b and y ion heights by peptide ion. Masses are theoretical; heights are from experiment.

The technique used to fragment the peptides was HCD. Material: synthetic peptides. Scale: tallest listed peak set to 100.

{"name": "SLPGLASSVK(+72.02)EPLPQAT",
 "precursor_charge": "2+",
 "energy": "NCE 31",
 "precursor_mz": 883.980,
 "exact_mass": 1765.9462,
 "ions": [[416.21, 100, "y4+"], [626.35, 15, "y6+"], [755.39, 10, "y7+"], [1012.57, 9, "b10+"], [1238.66, 8, "b12+"], [812.45, 8, "b9+"], [724.90, 7, "b14++"], [201.12, 7, "b2+"], [468.28, 7, "b5+"], [298.18, 5, "b3+"], [319.16, 5, "y3+"], [355.20, 5, "b4+"], [1141.61, 4, "y10+"], [120.07, 4, "y1+"], [1351.75, 4, "b13+"], [1054.58, 3, "y9+"], [650.34, 3, "y12++"], [529.30, 3, "y5+"], [539.32, 2, "b6+"], [840.46, 2, "y16++"], [506.79, 2, "b10++"], [955.51, 2, "y8+"], [1412.76, 1, "y13+"], [735.40, 1, "y14++"], [713.38, 1, "b8+"]]}

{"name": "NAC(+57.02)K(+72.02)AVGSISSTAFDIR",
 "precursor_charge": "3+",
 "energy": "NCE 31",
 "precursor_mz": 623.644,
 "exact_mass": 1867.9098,
 "ions": [[288.20, 100, "y2+"], [175.12, 65, "y1+"], [896.45, 56, "y8+"], [621.34, 48, "y5+"], [550.30, 45, "y4+"], [809.42, 36, "y7+"], [722.38, 31, "y6+"], [773.36, 24, "b7+"], [186.09, 17, "b2+"], [1009.53, 12, "y9+"], [505.27, 6, "y9++"], [1153.58, 6, "y11+"], [387.18, 5, "b7++"], [548.79, 5, "y10++"], [716.34, 5, "b6+"], [403.23, 4, "y3+"], [361.70, 2, "y6++"], [275.65, 2, "y4++"], [1096.56, 1, "y10+"], [860.39, 1, "b8+"], [877.94, 1, "y16++"]]}

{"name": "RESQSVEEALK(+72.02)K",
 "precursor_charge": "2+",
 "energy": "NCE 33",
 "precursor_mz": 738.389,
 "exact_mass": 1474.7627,
 "ions": [[1129.55, 100, "b10+"], [347.23, 84, "y2+"], [1016.46, 61, "b9+"], [945.43, 49, "b8+"], [147.11, 47, "y1+"], [1329.66, 38, "b11+"], [816.38, 31, "b7+"], [460.31, 15, "y3+"], [687.34, 12, "b6+"], [473.22, 11, "b8++"], [408.70, 10, "b7++"], [531.35, 10, "y4+"], [660.39, 7, "y5+"], [588.27, 6, "b5+"], [508.74, 5, "b9++"], [501.24, 4, "b4+"], [789.44, 4, "y6+"], [1190.63, 3, "y10+"], [975.54, 3, "y8+"]]}

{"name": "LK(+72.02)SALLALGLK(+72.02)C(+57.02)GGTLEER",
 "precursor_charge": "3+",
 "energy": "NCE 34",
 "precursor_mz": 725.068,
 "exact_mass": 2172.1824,
 "ions": [[761.38, 100, "y7+"], [769.48, 36, "b7+"], [175.12, 35, "y1+"], [304.16, 30, "y2+"], [314.21, 28, "b2+"], [385.24, 22, "b7++"], [704.36, 21, "y6+"], [698.44, 19, "b6+"], [939.59, 18, "b9+"], [585.36, 17, "b5+"], [1291.63, 15, "y11+"], [472.28, 14, "b4+"], [433.20, 13, "y3+"], [546.29, 12, "y4+"], [647.34, 12, "y5+"], [201.12, 12, "b3++"], [882.57, 8, "b8+"], [1052.67, 6, "b10+"], [470.30, 5, "b9++"], [401.24, 4, "b3+"]]}

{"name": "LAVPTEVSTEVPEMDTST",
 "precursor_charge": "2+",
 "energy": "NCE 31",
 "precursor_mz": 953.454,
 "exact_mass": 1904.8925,
 "ions": [[780.31, 100, "y7+"], [185.13, 52, "b2+"], [611.34, 40, "b6+"], [879.38, 26, "y8+"], [207.10, 25, "y2+"], [1027.53, 23, "b10+"], [710.41, 23, "b7+"], [104.05, 15, "M immonium"], [797.44, 12, "b8+"], [308.15, 12, "y3+"], [284.20, 11, "b3+"], [554.21, 10, "y5+"], [120.07, 9, "y1+"], [1126.60, 8, "b11+"], [423.17, 6, "y4+"], [683.26, 2, "y6+"], [1352.69, 2, "b13+"], [898.49, 2, "b9+"], [482.30, 2, "b5+"], [1424.61, 1, "y13+"], [381.25, 1, "b4+"], [1223.65, 1, "b12+"], [1196.50, 1, "y11+"], [1786.84, 1, "b17+"]]}

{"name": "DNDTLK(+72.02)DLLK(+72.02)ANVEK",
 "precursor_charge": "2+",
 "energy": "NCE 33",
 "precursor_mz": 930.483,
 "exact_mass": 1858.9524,
 "ions": [[1101.61, 100, "y9+"], [1301.73, 82, "y10+"], [560.30, 77, "y5+"], [760.42, 74, "y6+"], [873.50, 53, "y7+"], [446.15, 50, "b4+"], [489.27, 46, "y4+"], [986.59, 37, "y8+"], [230.08, 32, "b2+"], [276.16, 28, "y2+"], [345.10, 28, "b3+"], [1414.82, 22, "y11+"], [147.11, 21, "y1+"], [559.24, 14, "b5+"], [375.22, 12, "y3+"], [759.35, 9, "b6+"], [1515.86, 9, "y12+"], [874.38, 5, "b7+"]]}

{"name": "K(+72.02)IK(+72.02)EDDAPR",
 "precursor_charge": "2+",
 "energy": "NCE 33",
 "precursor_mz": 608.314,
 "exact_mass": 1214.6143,
 "ions": [[902.42, 100, "y7+"], [702.31, 32, "y6+"], [343.21, 24, "y3+"], [1015.51, 22, "y8+"], [573.26, 15, "y5+"], [458.24, 12, "y4+"], [314.21, 11, "b2+"], [175.12, 11, "y1+"], [272.17, 8, "y2+"], [514.32, 8, "b3+"], [451.71, 6, "y7++"], [508.26, 2, "y8++"], [643.37, 1, "b4+"]]}

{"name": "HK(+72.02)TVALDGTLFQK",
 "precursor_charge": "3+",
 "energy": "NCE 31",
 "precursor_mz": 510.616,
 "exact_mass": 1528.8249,
 "ions": [[609.34, 100, "b5+"], [338.18, 42, "b2+"], [808.42, 40, "y7+"], [538.30, 39, "b4+"], [422.24, 33, "y3+"], [147.11, 32, "y1+"], [693.39, 30, "y6+"], [275.17, 27, "y2+"], [535.32, 18, "y4+"], [439.23, 18, "b3+"], [722.42, 14, "b6+"], [305.17, 12, "b5++"], [921.50, 8, "y8+"], [636.37, 7, "y5+"], [269.65, 7, "b4++"], [498.26, 5, "b9++"], [419.23, 3, "b7++"], [220.12, 3, "b3++"], [268.17, 3, "y4++"], [837.45, 3, "b7+"], [361.71, 3, "b6++"], [894.47, 2, "b8+"], [692.37, 2, "b12++"], [995.52, 1, "b9+"], [992.54, 1, "y9+"], [318.69, 1, "y5++"], [546.31, 1, "y10++"], [628.34, 1, "b11++"], [404.71, 1, "y7++"], [447.74, 1, "b8++"], [1091.61, 1, "y10+"], [347.20, 1, "y6++"], [1108.60, 1, "b10+"], [461.26, 1, "y8++"], [1255.67, 1, "b11+"]]}